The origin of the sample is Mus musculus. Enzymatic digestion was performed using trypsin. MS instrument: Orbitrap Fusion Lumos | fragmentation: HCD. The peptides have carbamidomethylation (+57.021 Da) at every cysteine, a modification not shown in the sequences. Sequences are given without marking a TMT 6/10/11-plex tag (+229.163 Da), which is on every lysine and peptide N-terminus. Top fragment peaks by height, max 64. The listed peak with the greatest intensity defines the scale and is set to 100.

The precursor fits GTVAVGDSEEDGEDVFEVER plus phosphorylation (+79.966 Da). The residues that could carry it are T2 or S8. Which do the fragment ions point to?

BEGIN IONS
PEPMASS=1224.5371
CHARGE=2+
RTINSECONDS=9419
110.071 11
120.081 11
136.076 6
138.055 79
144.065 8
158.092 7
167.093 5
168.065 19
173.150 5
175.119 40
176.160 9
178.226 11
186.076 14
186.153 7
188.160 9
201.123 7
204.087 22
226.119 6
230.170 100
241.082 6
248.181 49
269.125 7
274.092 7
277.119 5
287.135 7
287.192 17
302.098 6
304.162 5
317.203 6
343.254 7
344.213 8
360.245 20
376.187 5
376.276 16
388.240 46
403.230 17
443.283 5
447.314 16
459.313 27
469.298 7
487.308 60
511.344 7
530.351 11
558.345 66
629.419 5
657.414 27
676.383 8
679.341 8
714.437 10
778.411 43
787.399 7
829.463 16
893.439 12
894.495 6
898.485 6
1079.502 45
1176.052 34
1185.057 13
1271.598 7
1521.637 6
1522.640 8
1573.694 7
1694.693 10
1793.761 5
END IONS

It sits on S8: GTVAVGDS[Phospho]EEDGEDVFEVER. b2 at 388.240, b3 at 487.308 and b4 at 558.345 can be explained by S8 but not by T2.

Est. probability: 0.99
Peak labels: y1 (175.119), y2 (304.162), y3 (403.230), y5 (679.341), y6 (778.411), y7 (893.439), y9 (1079.502), b1 (287.192), b2 (388.240), b3 (487.308), b4 (558.345), b5 (657.414), b6 (714.437), b7 (829.463), y1-NH3 (158.092), y2-NH3 (287.135), y13-H3PO4 (1521.637), b3-H2O (469.298), b8-H3PO4 (898.485), b11-H3PO4 (1271.598), a2 (360.245), a3 (459.313), a4 (530.351), a5 (629.419), internal-TV (201.123), internal-FE (277.119), internal-EDG (302.098), internal-VFE (376.187), F immonium (120.081), whole tag (230.170), y13-H3PO4+i (1522.640)